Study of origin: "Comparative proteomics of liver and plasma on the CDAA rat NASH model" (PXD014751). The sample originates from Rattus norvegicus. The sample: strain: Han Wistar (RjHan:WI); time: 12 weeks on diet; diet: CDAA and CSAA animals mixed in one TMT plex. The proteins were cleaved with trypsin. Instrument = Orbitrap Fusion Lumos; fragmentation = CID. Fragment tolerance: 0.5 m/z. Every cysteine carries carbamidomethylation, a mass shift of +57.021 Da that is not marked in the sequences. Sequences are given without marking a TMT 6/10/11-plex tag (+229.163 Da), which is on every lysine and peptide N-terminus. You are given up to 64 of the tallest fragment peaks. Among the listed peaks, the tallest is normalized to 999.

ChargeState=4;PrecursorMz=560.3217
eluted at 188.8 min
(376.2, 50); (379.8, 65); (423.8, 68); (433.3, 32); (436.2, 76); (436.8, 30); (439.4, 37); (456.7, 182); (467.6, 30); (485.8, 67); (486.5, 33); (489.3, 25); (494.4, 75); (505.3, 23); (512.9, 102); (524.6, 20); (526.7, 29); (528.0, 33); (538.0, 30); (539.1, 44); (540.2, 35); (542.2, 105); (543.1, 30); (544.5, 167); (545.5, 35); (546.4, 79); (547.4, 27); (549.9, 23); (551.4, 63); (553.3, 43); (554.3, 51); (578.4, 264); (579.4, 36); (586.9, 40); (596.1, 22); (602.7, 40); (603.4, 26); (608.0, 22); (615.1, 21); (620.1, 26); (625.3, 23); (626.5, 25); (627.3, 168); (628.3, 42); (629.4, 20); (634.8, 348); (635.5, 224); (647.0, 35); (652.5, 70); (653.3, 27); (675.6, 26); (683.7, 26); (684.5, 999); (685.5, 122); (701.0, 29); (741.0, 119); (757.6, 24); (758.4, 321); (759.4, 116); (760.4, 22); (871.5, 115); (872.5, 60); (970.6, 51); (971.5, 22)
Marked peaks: 376.2: y1 +K, 433.3: y2 +G, 546.4: y3 +L, 512.9: y7^2, 578.4: y8^2 +M, 634.8: y9^2 +I, 684.5: y10^2 +V, 456.7: y10^3, 741.0: y11^2 +I, 627.3: b4, 758.4: b5 +M, 871.5: b6 +I, 970.6: b7 +V, 542.2: b8^2 +I, 547.4: y3 isotope, 628.3: b4 isotope, 759.4: b5 isotope, 872.5: b6 isotope, 971.5: b7 isotope
Top candidate: LLGNMIVIMM[Oxidation]GHHLGK (confidence 0.80) or LLGNMIVIM[Oxidation]MGHHLGK (confidence 0.20)
Observed mass: 2237.258 Da